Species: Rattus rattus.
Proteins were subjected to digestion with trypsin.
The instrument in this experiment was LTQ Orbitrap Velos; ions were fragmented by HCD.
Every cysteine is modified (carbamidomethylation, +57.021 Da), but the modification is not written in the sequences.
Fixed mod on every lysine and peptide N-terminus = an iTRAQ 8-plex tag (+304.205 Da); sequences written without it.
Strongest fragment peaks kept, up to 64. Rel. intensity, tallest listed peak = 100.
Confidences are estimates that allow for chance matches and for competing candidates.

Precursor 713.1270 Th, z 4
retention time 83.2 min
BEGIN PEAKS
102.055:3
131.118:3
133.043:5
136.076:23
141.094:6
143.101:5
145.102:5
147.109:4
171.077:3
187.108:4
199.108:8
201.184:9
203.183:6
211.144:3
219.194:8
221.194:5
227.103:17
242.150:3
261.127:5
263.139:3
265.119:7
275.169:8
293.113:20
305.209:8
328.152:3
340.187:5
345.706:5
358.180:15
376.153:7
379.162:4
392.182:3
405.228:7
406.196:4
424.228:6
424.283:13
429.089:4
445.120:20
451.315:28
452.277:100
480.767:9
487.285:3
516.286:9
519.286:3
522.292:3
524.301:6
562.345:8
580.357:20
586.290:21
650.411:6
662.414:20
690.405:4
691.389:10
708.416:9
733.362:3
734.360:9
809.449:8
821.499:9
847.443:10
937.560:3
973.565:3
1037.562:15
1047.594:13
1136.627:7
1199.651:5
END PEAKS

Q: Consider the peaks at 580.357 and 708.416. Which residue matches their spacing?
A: Peak-to-peak difference 128.059; matches glutamine (Q), residue mass 128.059.

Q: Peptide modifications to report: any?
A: Modified: yes (oxidation on M4).

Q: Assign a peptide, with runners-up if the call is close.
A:
  FPLM[Oxidation]LDVYELCTPELQEK, probability 99%

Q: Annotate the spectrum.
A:
y1 451.32
y2 580.36
y3 708.42
y4 821.50
y6 1047.59
y6(2+) 524.30
b1 452.28
b3 662.41
b4 809.45
b6 1037.56
b7 1136.63
y2-H2O 562.35
y3-H2O 690.41
y3-NH3 691.39
y3-H2O(2+) 345.71
b6-CH4SO 973.57
a1 424.28
internal TP 199.11
internal PL 211.14
internal PE 227.10
internal LQ 242.15
internal LM[Oxidation] 261.13
internal VY 263.14
internal YE-CO 265.12
internal YE 293.11
internal TPE 328.15
internal PEL 340.19
internal PLM[Oxidation] 358.18
internal M[Oxidation]LD 376.15
internal VYE 392.18
internal YEL 406.20
internal PLM[Oxidation]LD 586.29
imm. E 102.06
imm. C(cam) 133.04
imm. Y 136.08
cleaved tag 305.21